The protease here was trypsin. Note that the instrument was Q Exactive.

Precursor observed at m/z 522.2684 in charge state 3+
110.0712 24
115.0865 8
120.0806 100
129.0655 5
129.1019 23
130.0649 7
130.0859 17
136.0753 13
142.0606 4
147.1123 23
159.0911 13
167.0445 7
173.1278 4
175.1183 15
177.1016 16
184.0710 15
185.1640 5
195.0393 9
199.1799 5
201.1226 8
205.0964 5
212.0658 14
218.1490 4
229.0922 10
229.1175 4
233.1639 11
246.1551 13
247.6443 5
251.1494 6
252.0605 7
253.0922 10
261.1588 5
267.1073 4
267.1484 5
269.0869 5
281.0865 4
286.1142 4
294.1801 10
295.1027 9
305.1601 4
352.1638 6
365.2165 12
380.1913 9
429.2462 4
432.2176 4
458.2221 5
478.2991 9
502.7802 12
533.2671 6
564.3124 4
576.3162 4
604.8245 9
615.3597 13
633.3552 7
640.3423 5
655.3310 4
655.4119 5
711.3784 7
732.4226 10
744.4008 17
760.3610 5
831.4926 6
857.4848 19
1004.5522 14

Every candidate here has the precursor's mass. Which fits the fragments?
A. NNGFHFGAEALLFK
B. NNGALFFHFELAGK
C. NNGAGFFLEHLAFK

Answer: C
Counting the matched b and y ions gives 5 for A, 5 for B and 15 for C.

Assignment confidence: 0.99
Matched peaks:
147.11: y1
294.18: y2
365.22: y3
478.30: y4
615.36: y5
744.40: y6
857.48: y7
429.25: y7^2
1004.55: y8
502.78: y8^2
576.32: y9^2
604.82: y10^2
640.34: y11^2
229.09: b2
286.11: b3
129.10: y1-H2O
130.09: y1-NH3
212.07: b2-NH3
269.09: b3-NH3
129.07: internal GA
177.10: internal GF-CO
205.10: internal GF
233.16: internal FL-CO
251.15: internal HL
261.16: internal FL
267.11: internal EH
352.16: internal GFF
380.19: internal LEH
110.07: immonium H
120.08: immonium F